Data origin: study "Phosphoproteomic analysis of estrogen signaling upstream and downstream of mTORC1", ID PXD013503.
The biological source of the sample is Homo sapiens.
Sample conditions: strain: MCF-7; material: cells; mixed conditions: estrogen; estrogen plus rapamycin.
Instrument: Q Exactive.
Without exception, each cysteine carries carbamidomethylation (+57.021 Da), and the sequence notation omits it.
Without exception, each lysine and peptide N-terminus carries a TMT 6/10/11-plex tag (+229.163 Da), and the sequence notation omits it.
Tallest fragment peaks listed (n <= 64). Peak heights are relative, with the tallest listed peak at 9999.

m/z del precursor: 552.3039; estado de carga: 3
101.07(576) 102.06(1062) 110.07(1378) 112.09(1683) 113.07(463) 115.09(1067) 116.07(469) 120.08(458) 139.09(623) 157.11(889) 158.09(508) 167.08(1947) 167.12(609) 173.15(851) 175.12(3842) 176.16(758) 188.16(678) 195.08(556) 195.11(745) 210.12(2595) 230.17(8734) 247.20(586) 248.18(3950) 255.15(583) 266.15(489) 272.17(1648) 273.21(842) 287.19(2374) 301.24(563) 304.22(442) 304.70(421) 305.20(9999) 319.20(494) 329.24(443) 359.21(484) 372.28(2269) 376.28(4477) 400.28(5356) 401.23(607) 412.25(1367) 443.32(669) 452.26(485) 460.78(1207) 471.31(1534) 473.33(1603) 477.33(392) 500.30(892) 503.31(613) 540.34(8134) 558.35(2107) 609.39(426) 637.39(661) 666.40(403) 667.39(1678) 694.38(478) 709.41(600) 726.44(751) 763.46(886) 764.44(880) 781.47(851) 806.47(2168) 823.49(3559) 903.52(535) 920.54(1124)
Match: GLAS(ph)PPPGGALRPR (prob. 99%)
Elemental formula: C67[13C]4H121N21[15N]O21P; Precursor mass error: -1.2 ppm; Protein match: Proline-rich transmembrane protein 3 (PRRT3, Q5FWE3); Residues: 838-851
Peak assignments:
101.07(576) [?] 102.06(1062) [?] 110.07(1378) [?] 112.09(1683) [immonium R-NH3] 113.07(463) [?] 115.09(1067) [?] 116.07(469) [?] 120.08(458) [?] 139.09(623) [?] 157.11(889) [y1-H2O+] 158.09(508) [y1-NH3+] 167.08(1947) [?] 167.12(609) [?] 173.15(851) [?] 175.12(3842) [y1+] 176.16(758) [?] 188.16(678) [?] 195.08(556) [?] 195.11(745) [?] 210.12(2595) [?] 230.17(8734) [tag ion] 247.20(586) [?] 248.18(3950) [?] 255.15(583) [y2-NH3+] 266.15(489) [?] 272.17(1648) [y2+] 273.21(842) [?] 287.19(2374) [b1+] 301.24(563) [?] 304.22(442) [?] 304.70(421) [?] 305.20(9999) [?] 319.20(494) [?] 329.24(443) [?] 359.21(484) [?] 372.28(2269) [a2+] 376.28(4477) [?] 400.28(5356) [b2+] 401.23(607) [?] 412.25(1367) [y8++] 443.32(669) [a3+] 452.26(485) [y9-NH3++] 460.78(1207) [y9++] 471.31(1534) [b3+] 473.33(1603) [?] 477.33(392) [?] 500.30(892) [?] 503.31(613) [?] 540.34(8134) [b4-H3PO4+] 558.35(2107) [?] 609.39(426) [?] 637.39(661) [b5-H3PO4+] 666.40(403) [?] 667.39(1678) [?] 694.38(478) [?] 709.41(600) [y7-NH3+] 726.44(751) [y7+] 763.46(886) [?] 764.44(880) [?] 781.47(851) [?] 806.47(2168) [y8-NH3+] 823.49(3559) [y8+] 903.52(535) [y9-NH3+] 920.54(1124) [y9+]